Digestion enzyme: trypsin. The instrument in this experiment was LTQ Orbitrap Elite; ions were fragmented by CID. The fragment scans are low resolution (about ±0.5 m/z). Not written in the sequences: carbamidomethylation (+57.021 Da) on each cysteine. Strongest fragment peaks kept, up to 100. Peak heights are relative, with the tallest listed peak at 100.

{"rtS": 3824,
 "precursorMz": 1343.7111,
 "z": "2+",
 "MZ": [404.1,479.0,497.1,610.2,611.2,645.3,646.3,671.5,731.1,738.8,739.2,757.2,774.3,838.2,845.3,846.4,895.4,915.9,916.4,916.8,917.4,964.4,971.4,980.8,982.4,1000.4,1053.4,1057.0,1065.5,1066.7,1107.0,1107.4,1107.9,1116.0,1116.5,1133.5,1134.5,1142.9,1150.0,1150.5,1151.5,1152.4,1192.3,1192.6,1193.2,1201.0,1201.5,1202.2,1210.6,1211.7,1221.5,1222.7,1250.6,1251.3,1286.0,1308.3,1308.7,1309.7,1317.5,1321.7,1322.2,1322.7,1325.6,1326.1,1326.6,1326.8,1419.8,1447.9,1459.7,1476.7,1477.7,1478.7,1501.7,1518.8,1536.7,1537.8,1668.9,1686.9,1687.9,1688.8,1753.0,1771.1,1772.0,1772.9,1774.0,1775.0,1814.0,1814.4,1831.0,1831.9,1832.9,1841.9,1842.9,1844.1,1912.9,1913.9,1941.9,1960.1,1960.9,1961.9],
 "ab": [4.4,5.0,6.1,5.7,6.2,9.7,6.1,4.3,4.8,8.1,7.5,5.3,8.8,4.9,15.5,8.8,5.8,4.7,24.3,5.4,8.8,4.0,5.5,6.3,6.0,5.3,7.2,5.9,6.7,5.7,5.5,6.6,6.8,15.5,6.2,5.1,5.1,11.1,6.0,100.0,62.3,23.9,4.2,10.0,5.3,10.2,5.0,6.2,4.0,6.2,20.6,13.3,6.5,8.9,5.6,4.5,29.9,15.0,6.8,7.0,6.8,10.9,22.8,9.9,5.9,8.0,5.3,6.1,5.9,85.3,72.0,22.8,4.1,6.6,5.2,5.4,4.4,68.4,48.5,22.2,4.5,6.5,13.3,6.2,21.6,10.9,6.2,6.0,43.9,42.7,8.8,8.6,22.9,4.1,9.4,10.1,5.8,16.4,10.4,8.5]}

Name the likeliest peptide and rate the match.
VSVVATGLEGSPLPASAPHAAEQIQTR
How sure: secure

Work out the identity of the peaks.
1150.5 y10, 1476.7 y14, 1477.7 y14 isotope, 1686.9 y16, 1151.5 y10 isotope, 1687.9 y16 isotope, 1831.0 y18, 1831.9 y18 isotope, 1308.7 y12, 916.4 y8, 1774.0 y17, 1221.5 y11, 1960.1 y19, 845.3 y7, 1116.0 y22++, 1309.7 y12 isotope, 1222.7 y11 isotope, 1775.0 y17 isotope, 1960.9 y19 isotope, 1201.0 y24++, 1913.9 b21 isotope, 1192.6 b13-H2O, 645.3 y5, 1912.9 b21, 774.3 y6, 846.4 y7 isotope, 1841.9 b20, 738.8 y14++, 1053.4 y9, 1065.5 y21++, 1518.8 b17-H2O, 1250.6 y25++, 1447.9 b16-H2O, 1459.7 y14-NH3, 1941.9 y19-H2O, 1537.8 b17 isotope, 1000.4 b11, 1536.7 b17, 1753.0 b19-H2O, 1668.9 y16-H2O, 404.1 y3, 1210.6 b13

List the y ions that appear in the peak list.
y3, y5, y6, y7, y8, y9, y10, y11, y12, y14, y16, y17, y18, y19, y21, y22, y24 and y25.